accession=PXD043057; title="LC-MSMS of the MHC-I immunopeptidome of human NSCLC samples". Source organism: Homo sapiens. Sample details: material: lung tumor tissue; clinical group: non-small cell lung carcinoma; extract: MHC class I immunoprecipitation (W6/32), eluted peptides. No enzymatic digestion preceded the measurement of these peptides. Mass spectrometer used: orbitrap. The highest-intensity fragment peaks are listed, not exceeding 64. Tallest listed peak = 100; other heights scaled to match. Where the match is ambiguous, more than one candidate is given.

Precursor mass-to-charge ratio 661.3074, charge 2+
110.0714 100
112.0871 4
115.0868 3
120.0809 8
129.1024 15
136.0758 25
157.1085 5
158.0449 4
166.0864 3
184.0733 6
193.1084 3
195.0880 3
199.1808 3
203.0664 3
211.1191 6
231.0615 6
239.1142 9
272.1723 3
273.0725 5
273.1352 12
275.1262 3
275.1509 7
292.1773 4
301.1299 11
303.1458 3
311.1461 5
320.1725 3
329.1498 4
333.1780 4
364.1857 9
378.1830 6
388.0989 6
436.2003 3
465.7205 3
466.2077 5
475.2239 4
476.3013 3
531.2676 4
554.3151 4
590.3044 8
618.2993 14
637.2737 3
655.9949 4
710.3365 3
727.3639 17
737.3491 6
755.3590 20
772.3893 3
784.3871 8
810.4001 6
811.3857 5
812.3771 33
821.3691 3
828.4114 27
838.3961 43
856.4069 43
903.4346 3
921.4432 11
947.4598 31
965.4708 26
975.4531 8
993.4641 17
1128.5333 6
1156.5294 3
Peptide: RYPNSHTHYF (confidence 99%)
Formula: C61H80N18O16 | Share of listed intensity explained: 67% | Bond coverage: 7 of 9 | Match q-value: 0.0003 | From protein: CCR4-NOT transcription complex subunit 1 (CNOT1, A5YKK6) | Protein positions: 2275-2284 | Order not shown by the fragments: R1-Y2, P3-N4
Explained peaks: 110.0714: H immonium | 112.0871: R-NH3 immonium | 120.0809: F immonium | 136.0758: Y immonium | 166.0864: y(1)+ | 211.1191: int HT-CO | 239.1142: int HT | 273.1352: int HY-CO | 292.1773: a(2)+ | 301.1299: int HY | 303.1458: b(2)-NH3+ | 320.1725: b(2)+ | 329.1498: y(2)+ | 378.1830: b(6)++ | 466.2077: y(3)+ | 531.2676: b(4)+ | 590.3044: a(5)+ | 618.2993: b(5)+ | 727.3639: a(6)+ | 737.3491: b(6)-H2O+ | 755.3590: b(6)+ | 828.4114: a(7)+ | 838.3961: b(7)-H2O+ | 856.4069: b(7)+ | 965.4708: a(8)+ | 975.4531: b(8)-H2O+ | 993.4641: b(8)+ | 1128.5333: a(9)+ | 1156.5294: b(9)+